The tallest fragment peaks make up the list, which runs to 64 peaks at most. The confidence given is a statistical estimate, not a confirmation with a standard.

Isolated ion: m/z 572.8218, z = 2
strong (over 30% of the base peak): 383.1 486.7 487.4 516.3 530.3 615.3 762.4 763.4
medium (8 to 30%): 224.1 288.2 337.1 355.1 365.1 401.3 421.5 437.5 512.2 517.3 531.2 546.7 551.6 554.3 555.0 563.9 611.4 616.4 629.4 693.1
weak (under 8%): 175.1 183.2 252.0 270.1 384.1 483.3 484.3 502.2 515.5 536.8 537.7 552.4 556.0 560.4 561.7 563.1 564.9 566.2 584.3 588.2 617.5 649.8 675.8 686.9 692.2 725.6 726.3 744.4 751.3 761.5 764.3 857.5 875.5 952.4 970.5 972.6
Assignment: N[+0.9840]GPIFVDLIR - 99%
Chemical formula: C53H85N13O15 | Explained intensity: 66% | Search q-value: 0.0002 | Neutral mass: 1143.629 Da | Residues whose order the peaks leave open: none
Ions assigned: 175.1 y1, 288.2 y2, 401.3 y3, 516.3 y4, 615.3 y5, 762.4 y6, 875.5 y7, 972.6 y8, 486.7 y8 2+, 515.5 y9 2+, 383.1 b4, 530.3 b5, 629.4 b6, 970.5 b9, 252.0 b3-H2O, 365.1 b4-H2O, 512.2 b5-H2O, 611.4 b6-H2O, 726.3 b7-H2O, 952.4 b9-H2O, 355.1 a4, 502.2 a5, 563.9 prec-H2O 2+, 517.3 y4 iso1, 531.2 b5 iso1, 616.4 y5 iso1, 763.4 y6 iso1

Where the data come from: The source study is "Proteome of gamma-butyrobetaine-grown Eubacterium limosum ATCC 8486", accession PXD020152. The sample derives from Eubacterium limosum. Experimental condition: strain: ATCC 8486; genome: CP019962.1; material: cells; treatment: gamma-butyrobetaine as growth substrate; dose: 50 mM; medium: defined anaerobic low salt medium. Protein cleavage by trypsin. Tandem mass spectra were obtained on Orbitrap Fusion. Fragments were measured at unit resolution, so match them within 0.5 m/z.